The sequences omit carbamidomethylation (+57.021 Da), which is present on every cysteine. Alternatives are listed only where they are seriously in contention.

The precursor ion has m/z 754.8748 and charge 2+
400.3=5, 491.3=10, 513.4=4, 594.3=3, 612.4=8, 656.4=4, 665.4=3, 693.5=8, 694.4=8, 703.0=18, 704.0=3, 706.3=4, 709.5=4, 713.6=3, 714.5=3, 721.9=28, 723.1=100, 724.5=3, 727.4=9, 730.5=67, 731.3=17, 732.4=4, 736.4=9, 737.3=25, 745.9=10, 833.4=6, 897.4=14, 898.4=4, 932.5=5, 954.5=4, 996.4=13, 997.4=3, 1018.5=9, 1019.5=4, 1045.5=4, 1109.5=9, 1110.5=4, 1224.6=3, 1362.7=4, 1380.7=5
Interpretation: KGVDIVGM(ox)SDMGGVK
Estimated confidence: confident
Calculated mass: 1507.7375 Da; Precursor error: -1.6 ppm; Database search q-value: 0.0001; Observed mass: 1507.735 Da
Explained peaks: {"491.3": "y5", "897.4": "y9", "996.4": "y10", "1109.5": "y11", "1224.6": "y12", "1380.7": "y14", "400.3": "b4", "513.4": "b5", "612.4": "b6", "1018.5": "b10", "594.3": "b6-H2O", "745.9": "p-H2O^2", "898.4": "y9+i", "997.4": "y10+i", "1019.5": "b10+i", "1110.5": "y11+i"}

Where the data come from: Species: Chlamydomonas reinhardtii. Recorded for this sample: run type: fraction series; material: whole cells; fraction: 50. The protease used was trypsin. Method used for fragmentation: CID. Expect fragment mass errors of up to 0.5 m/z.